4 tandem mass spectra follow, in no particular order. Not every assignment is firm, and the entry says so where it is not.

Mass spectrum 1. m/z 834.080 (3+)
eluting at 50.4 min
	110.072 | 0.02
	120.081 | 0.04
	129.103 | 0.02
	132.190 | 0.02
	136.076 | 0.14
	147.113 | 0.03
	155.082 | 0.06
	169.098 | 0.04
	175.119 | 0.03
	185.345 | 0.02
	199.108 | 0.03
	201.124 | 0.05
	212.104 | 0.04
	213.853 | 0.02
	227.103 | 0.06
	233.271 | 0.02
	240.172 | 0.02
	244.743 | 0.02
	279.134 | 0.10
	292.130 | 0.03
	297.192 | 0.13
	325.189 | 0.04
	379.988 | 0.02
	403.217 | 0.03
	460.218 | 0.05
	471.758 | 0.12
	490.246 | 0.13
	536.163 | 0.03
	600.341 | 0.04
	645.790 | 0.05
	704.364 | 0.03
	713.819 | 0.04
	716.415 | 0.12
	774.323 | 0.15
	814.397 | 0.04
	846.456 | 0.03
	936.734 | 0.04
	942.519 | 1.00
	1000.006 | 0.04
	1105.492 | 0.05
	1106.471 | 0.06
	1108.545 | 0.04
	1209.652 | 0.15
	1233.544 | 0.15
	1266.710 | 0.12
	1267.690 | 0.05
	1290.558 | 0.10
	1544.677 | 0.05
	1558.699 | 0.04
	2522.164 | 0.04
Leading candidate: EREEETPAYQGPGIPELLSPMR at M+1 90%
Ions assigned: y1 at 175.12, y3 at 403.22, y4 at 490.25, y6 at 716.42, y8 at 942.52, y8++ at 471.76, y11 at 1209.65, y12 at 1266.71, b6 at 774.32, b9 at 1105.49, b10 at 1233.54, b11 at 1290.56, b11++ at 645.79, b13-H2O++ at 713.82, internal GP at 155.08, internal PA at 169.10, internal TP at 199.11, internal LS at 201.12, internal GPG at 212.10, internal PE at 227.10, internal YQ at 292.13, internal GPGI at 325.19, internal PAYQ at 460.22, imm. Y at 136.08

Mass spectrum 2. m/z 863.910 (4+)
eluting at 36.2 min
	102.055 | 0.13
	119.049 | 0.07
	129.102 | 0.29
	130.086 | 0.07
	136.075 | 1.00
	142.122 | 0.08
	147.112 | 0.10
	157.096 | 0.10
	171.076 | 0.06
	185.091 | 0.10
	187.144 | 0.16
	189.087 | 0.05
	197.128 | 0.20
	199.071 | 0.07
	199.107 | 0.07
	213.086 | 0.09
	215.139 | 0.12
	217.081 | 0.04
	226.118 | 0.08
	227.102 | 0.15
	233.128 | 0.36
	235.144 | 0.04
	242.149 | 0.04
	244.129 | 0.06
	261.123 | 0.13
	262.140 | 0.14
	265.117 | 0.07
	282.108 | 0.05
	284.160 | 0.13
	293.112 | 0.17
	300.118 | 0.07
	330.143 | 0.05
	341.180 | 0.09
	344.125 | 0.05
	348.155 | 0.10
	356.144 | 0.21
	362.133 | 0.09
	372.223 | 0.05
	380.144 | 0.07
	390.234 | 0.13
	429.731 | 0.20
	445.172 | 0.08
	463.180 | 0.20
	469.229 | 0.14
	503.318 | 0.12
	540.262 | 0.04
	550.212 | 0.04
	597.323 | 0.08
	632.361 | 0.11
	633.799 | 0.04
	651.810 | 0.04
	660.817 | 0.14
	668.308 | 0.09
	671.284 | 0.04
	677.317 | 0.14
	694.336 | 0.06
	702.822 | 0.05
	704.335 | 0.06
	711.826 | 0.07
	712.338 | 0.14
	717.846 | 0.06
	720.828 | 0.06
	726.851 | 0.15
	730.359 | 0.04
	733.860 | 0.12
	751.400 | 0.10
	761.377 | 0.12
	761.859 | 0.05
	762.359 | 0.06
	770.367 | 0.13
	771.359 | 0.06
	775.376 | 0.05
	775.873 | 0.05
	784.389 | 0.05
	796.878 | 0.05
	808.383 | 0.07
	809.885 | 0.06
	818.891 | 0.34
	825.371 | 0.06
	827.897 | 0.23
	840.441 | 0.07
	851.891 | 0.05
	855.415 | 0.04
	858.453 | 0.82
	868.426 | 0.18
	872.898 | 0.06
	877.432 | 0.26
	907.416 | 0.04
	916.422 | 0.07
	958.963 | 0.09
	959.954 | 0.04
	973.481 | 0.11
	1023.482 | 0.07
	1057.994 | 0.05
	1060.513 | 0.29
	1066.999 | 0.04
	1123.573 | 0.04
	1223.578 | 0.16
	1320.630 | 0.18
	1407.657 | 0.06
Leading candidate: ITSPDKPRPMPMDTSVYESPYSDPEELKDK 99%
Ions assigned: y1 at 147.11, y2 at 262.14, y3 at 390.23, y4 at 503.32, y5 at 632.36, y7 at 858.45, y7++ at 429.73, y8 at 973.48, y9 at 1060.51, y10 at 1223.58, y11 at 1320.63, y11++ at 660.82, y12 at 1407.66, y12++ at 704.34, b2 at 215.14, b13++ at 733.86, b14++ at 784.39, b15++ at 827.90, b16++ at 877.43, b17++ at 958.96, b18++ at 1023.48, b19++ at 1067.00, y1-H2O at 129.10, y1-NH3 at 130.09, y2-H2O at 244.13, y3-H2O at 372.22, y7-H2O at 840.44, y11-H2O++ at 651.81, b2-H2O at 197.13, b3-H2O at 284.16, b14-H2O++ at 775.38, b14-NH3++ at 775.87, b15-H2O++ at 818.89, b16-H2O++ at 868.43, b19-H2O++ at 1057.99, a2 at 187.14, internal SP-CO at 157.10, internal TS-H2O at 171.08, internal SP at 185.09, internal TS at 189.09, internal DT-H2O at 199.07, internal PE-CO at 199.11, internal PD at 213.09, internal DT at 217.08, internal PE at 227.10, internal PY-CO at 233.13, internal PY at 261.12, internal YE-CO at 265.12, internal SPD-H2O at 282.11, internal YE at 293.11, internal SPD at 300.12, internal SPY-H2O at 330.14, internal PDK at 341.18, internal PMD at 344.13, internal SPY at 348.16, internal PEE at 356.14, internal YES-H2O at 362.13, internal YES at 380.14, internal PMDT at 445.17, internal PYSD at 463.18, internal PEEL at 469.23, internal PEELK at 597.32, imm. E at 102.06, imm. Y at 136.08

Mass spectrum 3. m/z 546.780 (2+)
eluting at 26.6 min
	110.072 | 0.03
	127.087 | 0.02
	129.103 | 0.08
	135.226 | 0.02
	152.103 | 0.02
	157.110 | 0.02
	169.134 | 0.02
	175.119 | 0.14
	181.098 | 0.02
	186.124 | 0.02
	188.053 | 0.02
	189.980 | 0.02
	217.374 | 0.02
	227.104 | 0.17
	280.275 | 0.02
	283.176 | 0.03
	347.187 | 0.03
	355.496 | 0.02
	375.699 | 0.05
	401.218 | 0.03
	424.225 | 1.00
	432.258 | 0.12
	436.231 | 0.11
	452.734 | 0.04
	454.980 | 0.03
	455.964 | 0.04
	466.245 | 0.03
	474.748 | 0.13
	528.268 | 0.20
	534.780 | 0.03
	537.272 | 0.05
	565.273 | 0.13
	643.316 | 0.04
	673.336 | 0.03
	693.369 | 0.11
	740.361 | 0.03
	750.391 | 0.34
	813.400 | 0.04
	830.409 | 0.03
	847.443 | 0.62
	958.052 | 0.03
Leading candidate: (+43.01)-TTPGKENFR 99%
Ions assigned: y1 at 175.12, y3 at 436.23, y4 at 565.27, y5 at 693.37, y5++ at 347.19, y6 at 750.39, y6++ at 375.70, y7 at 847.44, y7++ at 424.23, y8++ at 474.75, y1-H2O at 157.11, y7-NH3 at 830.41, internal GK at 186.12, internal PGK at 283.18, internal PGKENF at 673.34

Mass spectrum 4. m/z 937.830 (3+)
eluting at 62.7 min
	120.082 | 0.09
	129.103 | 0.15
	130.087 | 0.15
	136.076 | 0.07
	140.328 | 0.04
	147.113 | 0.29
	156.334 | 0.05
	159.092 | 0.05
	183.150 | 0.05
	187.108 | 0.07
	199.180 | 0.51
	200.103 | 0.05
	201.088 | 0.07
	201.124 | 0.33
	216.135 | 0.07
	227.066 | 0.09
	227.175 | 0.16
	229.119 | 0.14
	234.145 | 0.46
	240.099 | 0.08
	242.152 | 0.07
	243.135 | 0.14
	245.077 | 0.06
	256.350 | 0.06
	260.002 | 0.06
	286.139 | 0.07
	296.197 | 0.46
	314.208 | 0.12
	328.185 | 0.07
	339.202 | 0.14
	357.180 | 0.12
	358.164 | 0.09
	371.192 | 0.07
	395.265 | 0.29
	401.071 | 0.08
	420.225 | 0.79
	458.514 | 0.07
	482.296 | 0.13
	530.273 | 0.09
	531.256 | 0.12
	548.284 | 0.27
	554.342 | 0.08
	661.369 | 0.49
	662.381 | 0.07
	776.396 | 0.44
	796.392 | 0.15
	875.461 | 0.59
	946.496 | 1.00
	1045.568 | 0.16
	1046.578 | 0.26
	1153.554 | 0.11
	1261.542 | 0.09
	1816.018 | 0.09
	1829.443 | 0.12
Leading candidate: ILSVSPIQAEQ(+0.98)ELEDLVAVDLQWSK 40%; alternatively ILSVSPIQ(+0.98)AEQELEDLVAVDLQWSK 35%; alternatively ILSVSPIQAEQELEDLVAVDLQWSK at M+1 15%
Ions assigned (best match): y1 at 147.11, y2 at 234.15, y3 at 420.23, y4 at 548.28, y5 at 661.37, y6 at 776.40, y7 at 875.46, y8 at 946.50, y9 at 1045.57, b2 at 227.18, b3 at 314.21, y1-H2O at 129.10, y1-NH3 at 130.09, y2-H2O at 216.14, y4-H2O at 530.27, y4-NH3 at 531.26, b3-H2O at 296.20, b4-H2O at 395.27, b5-H2O at 482.30, a2 at 199.18, internal SV at 187.11, internal QA at 200.10, internal AE at 201.09, internal LS at 201.12, internal ED-H2O at 227.07, internal DL at 229.12, internal IQ at 242.15, internal EL at 243.14, internal ED at 245.08, internal AVD at 286.14, internal DLV at 328.19, internal PIQ at 339.20, internal DLQ at 357.18, internal LED at 358.16, internal SVSP at 371.19, imm. W at 159.09

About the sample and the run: The material is from Homo sapiens. The protease used was trypsin. Peptide fragmentation: HCD.